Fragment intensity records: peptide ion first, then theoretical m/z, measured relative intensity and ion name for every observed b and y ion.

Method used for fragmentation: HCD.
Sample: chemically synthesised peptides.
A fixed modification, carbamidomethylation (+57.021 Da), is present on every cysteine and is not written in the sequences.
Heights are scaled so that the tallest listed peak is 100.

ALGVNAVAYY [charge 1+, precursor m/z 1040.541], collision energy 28
185.1284 8 b2
242.1499 25 b3
341.2183 16 b4
345.1445 7 y2
416.1816 12 y3
455.2613 37 b5
526.2984 100 b6
625.3668 72 b7
696.4039 51 b8
859.4672 43 b9

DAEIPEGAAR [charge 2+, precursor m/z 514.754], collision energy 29
187.0713 21 b2
300.6586 14 y6(2+)
316.1139 50 b3
357.2007 1 y7(2+)
374.2146 3 y4
429.1980 5 b4
503.2572 3 y5
600.3100 100 y6
713.3940 8 y7
842.4366 3 y8

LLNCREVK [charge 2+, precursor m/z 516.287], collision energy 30
147.1128 35 y1
227.1754 23 b2
246.1812 36 y2
341.2183 2 b3
393.7000 9 b6(2+)
403.2029 34 y6(2+)
459.7449 54 y7(2+)
531.3250 2 y4
657.3501 3 b5
691.3556 14 y5
786.3927 45 b6
805.3985 100 y6
885.4611 38 b7
918.4825 20 y7

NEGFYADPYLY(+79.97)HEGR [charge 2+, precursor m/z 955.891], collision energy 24
232.1404 3 y2
244.0928 9 b2
301.1143 12 b3
448.1827 17 b4
498.2419 4 y4
557.7395 8 y8(2+)
611.2460 4 b5
682.2831 3 b6
732.3032 15 y11(2+)
741.2716 11 y5
797.3101 33 b7
805.8374 8 y12(2+)
834.3481 31 y13(2+)
898.8694 3 y14(2+)
1114.4717 100 y8
1229.4987 24 y9
1300.5358 18 y10
1463.5991 10 y11

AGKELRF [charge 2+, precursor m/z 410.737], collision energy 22
129.0659 6 b2
166.0863 100 y1
257.1608 10 b3
322.1874 9 y2
328.1979 28 b6(2+)
346.7081 70 y5(2+)
375.2189 87 y6(2+)
386.2034 19 b4
435.2714 41 y3
499.2875 6 b5
564.3140 97 y4
692.4090 59 y5
749.4304 9 y6